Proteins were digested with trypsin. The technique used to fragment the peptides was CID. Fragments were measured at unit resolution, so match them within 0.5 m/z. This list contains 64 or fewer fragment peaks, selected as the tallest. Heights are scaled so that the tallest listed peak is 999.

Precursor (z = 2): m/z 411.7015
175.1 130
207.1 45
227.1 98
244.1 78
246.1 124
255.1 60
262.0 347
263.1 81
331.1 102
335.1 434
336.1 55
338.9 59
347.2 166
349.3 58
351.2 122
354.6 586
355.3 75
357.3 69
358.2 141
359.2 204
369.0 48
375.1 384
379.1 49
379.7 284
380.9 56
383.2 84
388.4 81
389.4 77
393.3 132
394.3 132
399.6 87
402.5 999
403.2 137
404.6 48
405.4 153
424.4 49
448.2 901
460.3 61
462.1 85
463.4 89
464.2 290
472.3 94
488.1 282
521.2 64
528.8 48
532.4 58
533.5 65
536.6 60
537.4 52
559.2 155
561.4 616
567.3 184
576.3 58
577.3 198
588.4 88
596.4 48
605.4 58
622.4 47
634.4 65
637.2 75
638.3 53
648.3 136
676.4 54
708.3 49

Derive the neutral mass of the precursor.
821.388 Da; that is (m/z − 1.00728) times 2.

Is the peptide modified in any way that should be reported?
Yes. Modification entry: oxidation on M3 and carbamidomethylation on C6.

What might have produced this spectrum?
GGM[+15.9949]ILC[+57.0215]R (prob. 99%)

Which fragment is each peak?
175.1 = y1, 244.1 = b3-H2O, 262.0 = b3, 335.1 = y2, 347.2 = a4, 354.6 = y5^2, 375.1 = b4, 383.2 = y6^2, 402.5 = prec-H2O^2, 448.2 = y3, 488.1 = b5, 561.4 = y4, 648.3 = b6, 708.3 = y5

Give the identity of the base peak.
You are looking at prec-H2O^2 at m/z 402.5, which corresponds to the whole peptide after loss of water.

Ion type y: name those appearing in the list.
y1, y2, y3, y4, y5 and y6.

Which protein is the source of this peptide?
Serine hydroxymethyltransferase (glyA, P39148), residues 233 to 239.

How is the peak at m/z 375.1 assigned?
The signal at m/z 375.1 is annotated b4: the first 4 residues (GGMI), charge 1+.